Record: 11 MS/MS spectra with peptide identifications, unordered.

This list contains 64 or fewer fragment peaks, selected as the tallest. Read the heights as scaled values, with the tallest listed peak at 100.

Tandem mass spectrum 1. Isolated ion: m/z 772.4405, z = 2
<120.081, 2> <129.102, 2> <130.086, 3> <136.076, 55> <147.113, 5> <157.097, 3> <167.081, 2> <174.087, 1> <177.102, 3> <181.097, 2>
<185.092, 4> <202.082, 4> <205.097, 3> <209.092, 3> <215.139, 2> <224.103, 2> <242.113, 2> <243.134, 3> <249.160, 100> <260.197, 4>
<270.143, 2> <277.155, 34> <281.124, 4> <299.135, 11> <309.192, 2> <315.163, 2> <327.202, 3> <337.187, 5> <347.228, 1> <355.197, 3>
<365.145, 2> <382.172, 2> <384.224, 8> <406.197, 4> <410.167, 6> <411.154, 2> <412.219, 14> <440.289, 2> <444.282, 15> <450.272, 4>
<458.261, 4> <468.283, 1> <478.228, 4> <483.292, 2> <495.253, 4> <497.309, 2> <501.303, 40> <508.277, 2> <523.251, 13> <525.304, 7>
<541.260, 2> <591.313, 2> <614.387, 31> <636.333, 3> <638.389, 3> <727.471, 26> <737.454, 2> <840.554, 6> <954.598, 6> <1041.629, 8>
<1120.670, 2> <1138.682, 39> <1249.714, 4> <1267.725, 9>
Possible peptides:
1. YIEPSNIILGPSIK (confidence 99%)
Chemical formula: C72H118N16O21
Matched intensity: 84%
What each peak is: a(2) at 249.160, immonium Y at 136.076, y(5) at 501.303, y(11) at 1138.682, b(2) at 277.155, y(6) at 614.387, y(7) at 727.471, y(4) at 444.282, int(PSNI) at 412.219, int(PSN) at 299.135, y(12) at 1267.725, y(10) at 1041.629, int(PSNII) at 525.304, y(8) at 840.554, y(9) at 954.598, y(1) at 147.113, int(PS) at 185.092, y(12)-H2O at 1249.714, int(SN) at 202.082, y(2) at 260.197, int(PSN-H2O) at 281.124, b(3) at 406.197, int(PSNIIL) at 638.389, int(IE) at 243.134, int(PS-CO) at 157.097, int(LGPS) at 355.197, y(1)-NH3 at 130.086, y(1)-H2O at 129.102, int(SNI) at 315.163, y(5)-H2O at 483.292, int(GPS) at 242.113, y(11)-H2O at 1120.670, int(IE-CO) at 215.139, int(GPS-H2O) at 224.103, int(PS-H2O) at 167.081, int(SN-CO) at 174.087, y(3) at 347.228

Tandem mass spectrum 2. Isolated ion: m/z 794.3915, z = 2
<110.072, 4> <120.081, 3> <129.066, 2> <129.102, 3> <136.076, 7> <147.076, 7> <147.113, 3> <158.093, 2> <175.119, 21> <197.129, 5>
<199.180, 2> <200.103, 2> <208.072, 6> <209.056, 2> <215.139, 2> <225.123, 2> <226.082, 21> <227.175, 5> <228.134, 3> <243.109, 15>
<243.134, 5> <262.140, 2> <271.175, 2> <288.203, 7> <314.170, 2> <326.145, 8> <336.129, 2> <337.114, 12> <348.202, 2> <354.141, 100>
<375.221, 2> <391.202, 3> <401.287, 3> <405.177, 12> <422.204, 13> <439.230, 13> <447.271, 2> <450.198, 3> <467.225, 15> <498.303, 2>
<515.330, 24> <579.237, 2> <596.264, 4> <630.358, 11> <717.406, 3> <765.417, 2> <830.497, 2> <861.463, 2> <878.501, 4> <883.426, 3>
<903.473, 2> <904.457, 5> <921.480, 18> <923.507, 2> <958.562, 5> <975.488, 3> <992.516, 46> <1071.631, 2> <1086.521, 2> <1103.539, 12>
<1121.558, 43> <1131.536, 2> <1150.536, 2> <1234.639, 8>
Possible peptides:
1. [Gln->pyro-Glu]-QNQIEAQYDNLLR (confidence 99%)
Chemical formula: C68H106N20O24
Matched intensity: 83%
What each peak is: b(3) at 354.141, y(8) at 992.516, y(9) at 1121.558, y(4) at 515.330, y(1) at 175.119, b(2) at 226.082, y(7) at 921.480, b(4) at 467.225, int(NQ) at 243.109, a(4) at 439.230, b(3)-NH3 at 337.114, y(9)-H2O at 1103.539, y(5) at 630.358, y(10) at 1234.639, a(3) at 326.145, y(2) at 288.203, immonium Y at 136.076, b(2)-H2O at 208.072, int(LL) at 227.175, y(7)-NH3 at 904.457, int(IE) at 243.134, b(5) at 596.264, y(3) at 401.287, b(4)-NH3 at 450.198, int(NL) at 228.134, y(8)-NH3 at 975.488, int(IEA) at 314.170, b(2)-NH3 at 209.056, b(3)-H2O at 336.129, int(IE-CO) at 215.139, int(LL-CO) at 199.180, y(4)-NH3 at 498.303, y(7)-H2O at 903.473, int(AQ) at 200.103, y(2)-NH3 at 271.175, y(1)-NH3 at 158.093, b(5)-NH3 at 579.237, int(IE-H2O) at 225.123

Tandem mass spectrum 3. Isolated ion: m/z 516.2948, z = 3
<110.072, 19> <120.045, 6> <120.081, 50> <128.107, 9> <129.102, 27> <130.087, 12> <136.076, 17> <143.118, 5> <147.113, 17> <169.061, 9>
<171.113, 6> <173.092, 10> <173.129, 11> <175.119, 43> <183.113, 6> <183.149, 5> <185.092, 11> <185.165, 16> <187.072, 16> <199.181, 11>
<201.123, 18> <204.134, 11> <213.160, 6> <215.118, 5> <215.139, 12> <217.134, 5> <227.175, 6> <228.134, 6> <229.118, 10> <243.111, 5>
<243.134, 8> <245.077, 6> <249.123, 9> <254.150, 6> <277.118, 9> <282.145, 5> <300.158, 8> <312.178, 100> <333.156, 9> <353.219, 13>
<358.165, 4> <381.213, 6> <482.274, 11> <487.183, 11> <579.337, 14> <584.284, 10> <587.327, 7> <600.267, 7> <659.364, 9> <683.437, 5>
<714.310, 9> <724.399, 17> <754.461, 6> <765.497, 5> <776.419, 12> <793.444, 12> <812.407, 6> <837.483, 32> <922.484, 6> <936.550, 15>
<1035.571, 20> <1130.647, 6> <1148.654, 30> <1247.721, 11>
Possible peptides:
1. EGLVLLEPLRDHR (confidence 99%)
Chemical formula: C68H115N21O20
Matched intensity: 38%
What each peak is: y(2) at 312.178, y(1) at 175.119, y(9) at 1148.654, y(8) at 1035.571, immonium H at 110.072, b(2) at 187.072, y(6) at 793.444, y(6)-NH3 at 776.419, y(10) at 1247.721, int(PLRD) at 482.274, b(2)-H2O at 169.061, b(3) at 300.158, b(4)-H2O at 381.213, y(9)-H2O at 1130.647, y(7) at 922.484, b(3)-H2O at 282.145

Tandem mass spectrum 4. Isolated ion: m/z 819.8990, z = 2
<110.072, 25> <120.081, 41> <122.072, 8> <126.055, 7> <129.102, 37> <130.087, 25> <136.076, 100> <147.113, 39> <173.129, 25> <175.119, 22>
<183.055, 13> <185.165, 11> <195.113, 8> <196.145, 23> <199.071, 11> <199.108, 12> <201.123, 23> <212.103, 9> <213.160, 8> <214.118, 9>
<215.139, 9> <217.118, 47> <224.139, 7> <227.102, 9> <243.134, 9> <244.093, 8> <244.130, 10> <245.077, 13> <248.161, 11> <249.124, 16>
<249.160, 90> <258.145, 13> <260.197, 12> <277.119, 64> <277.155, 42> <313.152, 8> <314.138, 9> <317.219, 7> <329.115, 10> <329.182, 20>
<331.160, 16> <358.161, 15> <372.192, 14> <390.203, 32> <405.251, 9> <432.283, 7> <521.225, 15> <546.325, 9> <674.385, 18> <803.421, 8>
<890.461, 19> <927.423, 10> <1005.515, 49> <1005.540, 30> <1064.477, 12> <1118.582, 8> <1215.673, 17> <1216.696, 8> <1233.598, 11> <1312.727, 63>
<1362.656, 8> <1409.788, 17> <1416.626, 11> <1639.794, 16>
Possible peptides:
1. YLEDIDSEGANALTK (confidence 99%)
Chemical formula: C70H111N17O28
Matched intensity: 36%
What each peak is: immonium Y at 136.076, a(2) at 249.160, b(2) at 277.155, y(1) at 147.113, y(1)-H2O at 129.102, y(1)-NH3 at 130.087, y(7)-NH3++ at 329.182, y(9) at 890.461, y(7) at 674.385, b(4) at 521.225, int(LED) at 358.161, y(2) at 248.161, y(12) at 1233.598, y(5) at 546.325, y(8) at 803.421, y(4) at 432.283

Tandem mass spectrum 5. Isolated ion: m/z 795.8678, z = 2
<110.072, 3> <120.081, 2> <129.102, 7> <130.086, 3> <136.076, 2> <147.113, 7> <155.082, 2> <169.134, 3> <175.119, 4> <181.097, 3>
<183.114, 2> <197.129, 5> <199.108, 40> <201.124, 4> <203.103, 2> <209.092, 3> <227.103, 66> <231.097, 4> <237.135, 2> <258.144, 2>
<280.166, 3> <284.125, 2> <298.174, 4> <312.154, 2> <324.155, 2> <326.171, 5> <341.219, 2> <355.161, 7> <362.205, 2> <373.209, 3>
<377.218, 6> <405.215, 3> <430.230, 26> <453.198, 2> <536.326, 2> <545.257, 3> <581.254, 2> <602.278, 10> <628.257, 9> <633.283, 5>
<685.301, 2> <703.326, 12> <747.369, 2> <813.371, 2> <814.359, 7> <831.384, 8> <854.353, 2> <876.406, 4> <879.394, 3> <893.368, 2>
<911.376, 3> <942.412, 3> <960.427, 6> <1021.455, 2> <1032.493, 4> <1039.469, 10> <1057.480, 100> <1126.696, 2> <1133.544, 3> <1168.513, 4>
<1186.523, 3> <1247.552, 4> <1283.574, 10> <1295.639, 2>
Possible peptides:
1. [Gln->pyro-Glu]-QPVPEPEQTGDGPEK (confidence 99%)
Chemical formula: C68H103N17O27
Matched intensity: 85%
What each peak is: y(10) at 1057.480, int(PE) at 227.103, int(PE-CO) at 199.108, y(4) at 430.230, y(7) at 703.326, y(10)-H2O at 1039.469, y(12) at 1283.574, y(6) at 602.278, int(PEQTGD) at 628.257, y(8) at 831.384, y(1)-H2O at 129.102, int(PEQ) at 355.161, y(1) at 147.113, y(8)-NH3 at 814.359, y(9) at 960.427, a(4) at 377.218, int(VPE) at 326.171, y(12)-H2O++ at 633.283, int(PV) at 197.129, y(11)-H2O at 1168.513, b(2) at 209.092, y(1)-NH3 at 130.086, y(3) at 373.209, a(2) at 181.097, y(5) at 545.257, b(4) at 405.215, int(PV-CO) at 169.134, a(3) at 280.166, y(11) at 1186.523, y(9)-H2O at 942.412, y(2)-H2O at 258.144, int(GPE) at 284.125, int(PEPE) at 453.198, int(PEPEQ) at 581.254, int(PEP) at 324.155, y(8)-H2O at 813.371, int(GP) at 155.082

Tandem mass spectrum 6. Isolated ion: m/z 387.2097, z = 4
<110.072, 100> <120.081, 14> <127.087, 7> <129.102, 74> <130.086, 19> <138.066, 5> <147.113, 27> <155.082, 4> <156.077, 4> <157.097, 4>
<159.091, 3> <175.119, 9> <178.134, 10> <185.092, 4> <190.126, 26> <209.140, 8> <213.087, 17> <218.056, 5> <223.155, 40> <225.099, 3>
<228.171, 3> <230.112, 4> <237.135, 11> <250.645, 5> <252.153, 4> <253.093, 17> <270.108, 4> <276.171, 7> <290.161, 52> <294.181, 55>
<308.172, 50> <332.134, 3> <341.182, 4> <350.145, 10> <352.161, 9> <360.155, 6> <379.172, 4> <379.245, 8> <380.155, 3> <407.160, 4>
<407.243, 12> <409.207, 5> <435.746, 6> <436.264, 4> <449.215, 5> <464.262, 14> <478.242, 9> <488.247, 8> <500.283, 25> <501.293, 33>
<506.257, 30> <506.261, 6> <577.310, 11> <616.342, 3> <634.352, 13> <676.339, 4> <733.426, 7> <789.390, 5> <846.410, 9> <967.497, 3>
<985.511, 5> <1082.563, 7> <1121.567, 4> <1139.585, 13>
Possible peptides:
1. HIGVGPDHVKPDFK (confidence 99%)
Chemical formula: C71H108N20O19
Matched intensity: 77%
What each peak is: immonium H at 110.072, y(1)-H2O at 129.102, y(2) at 294.181, b(3)-H2O at 290.161, b(3) at 308.172, a(2) at 223.155, y(1) at 147.113, y(1)-NH3 at 130.086, int(PD) at 213.087, int(DH) at 253.093, immonium F at 120.081, b(5) at 464.262, y(10) at 1139.585, y(5) at 634.352, b(4) at 407.243, int(HV) at 237.135, int(PDHVK) at 577.310, int(PDH) at 350.145, int(DHV) at 352.161, int(HV-CO) at 209.140, a(4) at 379.245, y(4)-H2O at 488.247, int(GP-CO) at 127.087, y(9) at 1082.563, y(2)-H2O at 276.171, y(6) at 733.426, y(7)++ at 435.746, int(PDF) at 360.155, y(4) at 506.261, y(8) at 985.511, y(3) at 409.207, int(PDHV) at 449.215, a(5) at 436.264, y(10)-H2O at 1121.567, b(7) at 676.339, int(KPD) at 341.182, int(PD-CO) at 185.092, int(GPD) at 270.108, int(GP) at 155.082, int(GV) at 157.097, y(8)-H2O at 967.497, y(5)-H2O at 616.342, int(DH-CO) at 225.099, int(VK) at 228.171

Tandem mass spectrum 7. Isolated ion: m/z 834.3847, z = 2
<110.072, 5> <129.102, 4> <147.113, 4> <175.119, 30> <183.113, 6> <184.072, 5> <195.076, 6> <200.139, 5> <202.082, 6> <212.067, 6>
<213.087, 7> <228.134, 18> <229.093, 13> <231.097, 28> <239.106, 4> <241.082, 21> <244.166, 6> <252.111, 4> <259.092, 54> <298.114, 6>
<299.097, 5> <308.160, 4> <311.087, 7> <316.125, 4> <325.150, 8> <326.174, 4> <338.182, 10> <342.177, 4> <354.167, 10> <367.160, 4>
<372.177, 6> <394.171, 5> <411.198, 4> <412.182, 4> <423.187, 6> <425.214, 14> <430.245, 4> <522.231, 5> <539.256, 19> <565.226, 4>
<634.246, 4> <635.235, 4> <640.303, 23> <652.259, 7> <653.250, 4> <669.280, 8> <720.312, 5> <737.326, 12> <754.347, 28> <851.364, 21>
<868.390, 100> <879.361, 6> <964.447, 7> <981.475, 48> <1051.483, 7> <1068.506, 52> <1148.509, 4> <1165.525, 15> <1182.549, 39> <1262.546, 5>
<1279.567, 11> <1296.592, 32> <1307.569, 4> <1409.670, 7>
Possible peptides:
1. EELNNSINNTNSYR (confidence 99%)
Chemical formula: C67H106N22O28
Matched intensity: 81%
What each peak is: y(7) at 868.390, b(2) at 259.092, y(9) at 1068.506, y(8) at 981.475, y(10) at 1182.549, y(11) at 1296.592, y(1) at 175.119, y(6) at 754.347, a(2) at 231.097, y(5) at 640.303, y(7)-NH3 at 851.364, b(2)-H2O at 241.082, y(4) at 539.256, int(LN) at 228.134, y(10)-NH3 at 1165.525, y(3) at 425.214, int(NN) at 229.093, y(6)-NH3 at 737.326, y(11)-NH3 at 1279.567, y(2) at 338.182, b(3)-H2O at 354.167, b(6)-H2O at 669.280, y(8)-NH3 at 964.447, y(9)-NH3 at 1051.483, y(12) at 1409.670, int(NS) at 202.082, int(NNS-H2O) at 298.114, b(3) at 372.177, y(4)-NH3 at 522.231, int(LN-CO) at 200.139, int(NS-H2O) at 184.072, int(LNN) at 342.177, int(NNS) at 316.125

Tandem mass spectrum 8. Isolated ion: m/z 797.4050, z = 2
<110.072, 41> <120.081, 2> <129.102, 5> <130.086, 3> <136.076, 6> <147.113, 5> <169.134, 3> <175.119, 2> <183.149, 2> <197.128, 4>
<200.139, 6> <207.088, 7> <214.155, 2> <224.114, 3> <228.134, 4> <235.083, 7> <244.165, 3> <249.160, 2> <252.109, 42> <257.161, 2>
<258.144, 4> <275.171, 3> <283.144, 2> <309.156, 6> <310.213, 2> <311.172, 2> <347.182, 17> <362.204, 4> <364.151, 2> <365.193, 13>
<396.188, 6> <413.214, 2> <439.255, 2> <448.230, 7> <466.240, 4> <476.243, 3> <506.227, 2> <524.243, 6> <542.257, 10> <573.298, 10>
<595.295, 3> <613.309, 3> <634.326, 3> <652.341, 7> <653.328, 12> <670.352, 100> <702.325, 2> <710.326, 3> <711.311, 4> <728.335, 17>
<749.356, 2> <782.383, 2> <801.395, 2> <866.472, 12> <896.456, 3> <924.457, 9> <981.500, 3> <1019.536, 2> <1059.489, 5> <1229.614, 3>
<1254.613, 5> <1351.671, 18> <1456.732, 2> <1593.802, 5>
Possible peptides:
1. HNITFDPVPPNSQK (confidence 99%)
Chemical formula: C71H108N20O22
Matched intensity: 82%
What each peak is: y(6) at 670.352, b(2) at 252.109, immonium H at 110.072, b(3)-H2O at 347.182, b(6) at 728.335, b(3) at 365.193, y(6)-NH3 at 653.328, y(8) at 866.472, y(5) at 573.298, b(8) at 924.457, y(6)-H2O at 652.341, b(4)-H2O at 448.230, b(2)-NH3 at 235.083, int(PPNSQ) at 524.243, int(PPNS) at 396.188, int(PPN) at 309.156, int(NI-CO) at 200.139, y(1) at 147.113, prec at 1593.802, y(1)-H2O at 129.102, int(PV) at 197.128, y(2)-NH3 at 258.144, y(3) at 362.204, b(6)-NH3 at 711.311, int(NI) at 228.134, b(4) at 466.240, a(8) at 896.456, int(PV-CO) at 169.134, y(9) at 981.500, y(2) at 275.171, y(1)-NH3 at 130.086, b(5)-H2O at 595.295, y(11) at 1229.614, y(4) at 476.243, a(2) at 224.114, b(5) at 613.309, b(6)-H2O at 710.326, y(2)-H2O at 257.161, immonium F at 120.081, int(TFD) at 364.151, y(13) at 1456.732

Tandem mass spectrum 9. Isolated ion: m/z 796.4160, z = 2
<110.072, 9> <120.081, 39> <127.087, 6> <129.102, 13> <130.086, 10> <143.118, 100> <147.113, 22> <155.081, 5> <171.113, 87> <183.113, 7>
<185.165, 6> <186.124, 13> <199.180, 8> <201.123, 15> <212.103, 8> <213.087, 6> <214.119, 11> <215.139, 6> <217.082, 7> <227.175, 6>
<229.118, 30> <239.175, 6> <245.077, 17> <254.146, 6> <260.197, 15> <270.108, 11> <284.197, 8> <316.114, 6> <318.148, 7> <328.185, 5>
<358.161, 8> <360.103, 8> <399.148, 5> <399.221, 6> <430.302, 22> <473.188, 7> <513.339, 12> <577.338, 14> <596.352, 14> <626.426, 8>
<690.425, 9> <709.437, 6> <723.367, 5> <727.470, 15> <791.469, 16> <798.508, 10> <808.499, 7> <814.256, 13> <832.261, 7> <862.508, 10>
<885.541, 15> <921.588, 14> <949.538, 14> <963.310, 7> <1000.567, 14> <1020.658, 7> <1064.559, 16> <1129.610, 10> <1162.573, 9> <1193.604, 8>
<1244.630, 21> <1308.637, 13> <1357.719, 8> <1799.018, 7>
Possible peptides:
1. AVLDEDSATLM[Oxidation]GLLK (confidence 99%)
Chemical formula: C68H118N16O25S
Matched intensity: 72%
What each peak is: a(2) at 143.118, b(2) at 171.113, int(LD) at 229.118, y(1) at 147.113, y(4) at 430.302, y(12)-CH4SO at 1244.630, int(DE) at 245.077, y(10) at 1064.559, y(7) at 791.469, y(2) at 260.197, int(LD-CO) at 201.123, y(9)-CH4SO at 885.541, y(7)-CH4SO at 727.470, y(10)-CH4SO at 1000.567, y(5) at 577.338, y(9) at 949.538, y(12) at 1308.637, y(1)-H2O at 129.102, y(5)-CH4SO at 513.339, y(11)-CH4SO at 1129.610, y(8) at 862.508, y(1)-NH3 at 130.086, y(8)-CH4SO at 798.508, y(6) at 690.425, int(LL-CO) at 199.180, int(LDE) at 358.161, b(3) at 284.197, y(6)-CH4SO at 626.426, int(DED) at 360.103, y(11) at 1193.604, y(13)-CH4SO at 1357.719, int(LM[Oxidation]G) at 318.148, int(DE-CO) at 217.082, int(LDED) at 473.188, int(LL) at 227.175, int(TL) at 215.139, b(4) at 399.221, int(VLD) at 328.185

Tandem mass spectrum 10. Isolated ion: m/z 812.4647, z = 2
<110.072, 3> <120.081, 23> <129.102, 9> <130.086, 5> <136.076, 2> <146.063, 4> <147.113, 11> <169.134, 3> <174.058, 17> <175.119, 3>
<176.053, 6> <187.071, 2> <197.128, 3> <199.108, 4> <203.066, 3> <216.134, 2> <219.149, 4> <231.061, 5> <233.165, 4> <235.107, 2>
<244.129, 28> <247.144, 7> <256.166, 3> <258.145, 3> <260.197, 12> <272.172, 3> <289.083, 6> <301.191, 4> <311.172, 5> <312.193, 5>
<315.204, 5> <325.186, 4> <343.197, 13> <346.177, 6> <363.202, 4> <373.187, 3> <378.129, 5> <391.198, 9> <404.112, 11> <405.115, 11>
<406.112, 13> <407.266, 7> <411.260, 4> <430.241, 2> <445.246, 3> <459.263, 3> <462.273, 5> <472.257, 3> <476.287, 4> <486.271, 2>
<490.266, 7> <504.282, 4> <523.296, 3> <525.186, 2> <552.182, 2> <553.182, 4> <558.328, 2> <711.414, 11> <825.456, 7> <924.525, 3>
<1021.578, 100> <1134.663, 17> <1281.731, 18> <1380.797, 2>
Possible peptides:
1. SGVVFLPVNPALSAPR (confidence 99%)
Chemical formula: C75H122N20O20
Matched intensity: 57%
What each peak is: y(10) at 1021.578, b(3) at 244.129, immonium F at 120.081, b(13) at 1281.731, y(11) at 1134.663, b(4) at 343.197, y(7) at 711.414, int(VF) at 247.144, y(8) at 825.456, b(5) at 490.266, a(4) at 315.204, a(5) at 462.273, int(PVN) at 311.172, b(4)-H2O at 325.186, int(VF-CO) at 219.149, y(2) at 272.172, int(PV-CO) at 169.134, b(5)-H2O at 472.257, y(1) at 175.119, int(GVV) at 256.166, y(9) at 924.525, int(PV) at 197.128, y(4) at 430.241, a(3) at 216.134, y(13) at 1380.797

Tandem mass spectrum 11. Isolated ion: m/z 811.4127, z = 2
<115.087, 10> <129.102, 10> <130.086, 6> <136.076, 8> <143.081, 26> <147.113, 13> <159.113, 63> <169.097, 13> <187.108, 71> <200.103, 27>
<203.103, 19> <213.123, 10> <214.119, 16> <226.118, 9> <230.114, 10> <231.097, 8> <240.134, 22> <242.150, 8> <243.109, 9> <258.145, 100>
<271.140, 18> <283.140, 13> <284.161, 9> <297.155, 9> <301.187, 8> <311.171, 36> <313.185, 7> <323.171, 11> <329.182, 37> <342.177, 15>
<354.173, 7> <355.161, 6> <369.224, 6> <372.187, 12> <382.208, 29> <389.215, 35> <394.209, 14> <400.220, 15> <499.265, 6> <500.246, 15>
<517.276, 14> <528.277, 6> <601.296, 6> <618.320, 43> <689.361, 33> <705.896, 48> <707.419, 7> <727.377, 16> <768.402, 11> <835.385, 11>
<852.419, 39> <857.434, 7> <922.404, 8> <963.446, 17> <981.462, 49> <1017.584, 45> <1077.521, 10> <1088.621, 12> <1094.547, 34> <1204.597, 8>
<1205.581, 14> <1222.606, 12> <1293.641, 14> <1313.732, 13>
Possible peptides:
1. SVAAAQIEYATQNQK (confidence 99%)
Chemical formula: C69H112N20O25
Matched intensity: 76%
What each peak is: b(3) at 258.145, b(2) at 187.108, a(2) at 159.113, y(8) at 981.462, y(5) at 618.320, y(7) at 852.419, b(4) at 329.182, b(4)-H2O at 311.171, y(3) at 389.215, y(9) at 1094.547, y(6) at 689.361, b(5)-H2O at 382.208, int(AQ) at 200.103, int(AA) at 143.081, b(3)-H2O at 240.134, int(AAQ) at 271.140, y(8)-H2O at 963.446, int(AAA) at 214.119, b(5) at 400.220, int(AAAQ) at 342.177, y(4)-NH3 at 500.246, y(10)-NH3 at 1205.581, y(11) at 1293.641, y(4) at 517.276, y(1) at 147.113, b(2)-H2O at 169.097, y(10) at 1222.606, y(3)-NH3 at 372.187, y(1)-H2O at 129.102, int(TQ) at 230.114, int(AA-CO) at 115.087, y(9)-NH3 at 1077.521, int(QN) at 243.109, y(10)-H2O at 1204.597, a(4) at 301.187, int(QI) at 242.150, immonium Y at 136.076, int(AQI) at 313.185, y(1)-NH3 at 130.086, y(4)-H2O at 499.265, b(6) at 528.277, y(5)-NH3 at 601.296

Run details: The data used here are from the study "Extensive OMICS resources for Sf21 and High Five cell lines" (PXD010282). The study's record names Spodoptera frugiperda and Trichoplusia ni. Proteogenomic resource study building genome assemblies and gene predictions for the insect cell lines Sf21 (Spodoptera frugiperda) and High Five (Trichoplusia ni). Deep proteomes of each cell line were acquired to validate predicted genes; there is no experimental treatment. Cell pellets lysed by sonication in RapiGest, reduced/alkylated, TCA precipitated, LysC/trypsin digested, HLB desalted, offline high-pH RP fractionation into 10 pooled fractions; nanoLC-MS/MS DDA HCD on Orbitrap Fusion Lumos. The proteins underwent trypsin digestion. Charge deconvolution was applied to those fragments whose charge was readable.